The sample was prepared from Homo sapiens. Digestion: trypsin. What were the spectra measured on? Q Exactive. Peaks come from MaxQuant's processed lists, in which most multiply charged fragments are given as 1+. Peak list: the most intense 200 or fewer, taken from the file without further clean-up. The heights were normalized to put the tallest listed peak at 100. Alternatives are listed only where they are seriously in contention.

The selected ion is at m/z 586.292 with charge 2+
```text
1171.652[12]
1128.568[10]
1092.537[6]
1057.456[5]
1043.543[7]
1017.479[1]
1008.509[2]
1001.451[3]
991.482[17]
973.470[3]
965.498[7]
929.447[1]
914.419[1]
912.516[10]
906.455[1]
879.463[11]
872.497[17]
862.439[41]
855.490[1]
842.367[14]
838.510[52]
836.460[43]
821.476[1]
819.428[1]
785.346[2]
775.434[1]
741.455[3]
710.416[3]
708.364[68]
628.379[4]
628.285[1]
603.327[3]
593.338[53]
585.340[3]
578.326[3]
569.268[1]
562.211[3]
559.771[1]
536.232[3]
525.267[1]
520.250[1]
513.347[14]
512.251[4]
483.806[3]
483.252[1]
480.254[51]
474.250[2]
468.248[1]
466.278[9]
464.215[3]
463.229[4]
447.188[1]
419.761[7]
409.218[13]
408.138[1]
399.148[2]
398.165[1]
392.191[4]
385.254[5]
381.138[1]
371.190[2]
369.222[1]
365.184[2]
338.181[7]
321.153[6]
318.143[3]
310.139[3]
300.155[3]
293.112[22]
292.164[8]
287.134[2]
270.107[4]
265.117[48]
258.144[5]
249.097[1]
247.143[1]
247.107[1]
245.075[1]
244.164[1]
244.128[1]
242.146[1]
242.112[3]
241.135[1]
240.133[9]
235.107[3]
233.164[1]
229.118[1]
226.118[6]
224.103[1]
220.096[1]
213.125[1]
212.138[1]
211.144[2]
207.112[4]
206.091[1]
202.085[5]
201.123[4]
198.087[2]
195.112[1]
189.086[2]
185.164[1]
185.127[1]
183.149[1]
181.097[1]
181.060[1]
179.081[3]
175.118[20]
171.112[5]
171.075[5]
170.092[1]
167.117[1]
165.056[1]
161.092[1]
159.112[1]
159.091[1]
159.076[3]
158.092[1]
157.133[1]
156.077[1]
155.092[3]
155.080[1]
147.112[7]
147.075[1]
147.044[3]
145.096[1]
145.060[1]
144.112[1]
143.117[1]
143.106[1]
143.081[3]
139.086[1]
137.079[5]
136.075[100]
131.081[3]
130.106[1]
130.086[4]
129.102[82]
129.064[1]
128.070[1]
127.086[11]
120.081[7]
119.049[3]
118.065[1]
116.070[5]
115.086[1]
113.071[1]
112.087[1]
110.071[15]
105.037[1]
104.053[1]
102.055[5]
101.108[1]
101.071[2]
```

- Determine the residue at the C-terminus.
  R, that is, arginine.

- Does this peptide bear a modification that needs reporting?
  Yes, the peptide has carbamylation on K3.

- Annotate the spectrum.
  102.055 is immonium E, 112.087 is immonium R-NH3, 115.086 is AA-CO internal, 136.075 is immonium Y, 137.079 is immonium Y iso1, 143.081 is AA internal, 157.133 is IA-CO internal, 158.092 is y1-NH3, 175.118 is y1, 185.127 is IA internal, 201.123 is DI-CO internal, 207.112 is AY-CO internal, 229.118 is DI internal, 235.107 is AY internal, 265.117 is a2, 287.134 is K(+43.01)D internal, 293.112 is b2, 300.155 is DIA internal, 321.153 is y2-NH3, 338.181 is y2, 371.190 is DIAA internal, 392.191 is y3-NH3, 409.218 is y3, 447.188 is b3-NH3, 463.229 is y4-NH3, 464.215 is b3, 480.254 is y4, 562.211 is b4-NH3, 593.338 is y5, 708.364 is y6, 862.439 is y7-NH3, 879.463 is y7, 991.482 is y8-NH3, 1008.509 is y8

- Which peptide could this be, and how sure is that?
  1) YEK(+43.01)DIAAYR	probable, 90%

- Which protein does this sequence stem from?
  High mobility group protein B1 (HMGB1, P09429), residues 155 to 163; number of other genes with the same peptide: 1.

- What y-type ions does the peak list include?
  y1, y2, y3, y4, y5, y6, y7 and y8.

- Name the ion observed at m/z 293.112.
  The peak at m/z 293.112 is the ion b2, which here means the first 2 residues (YE), charge 1+.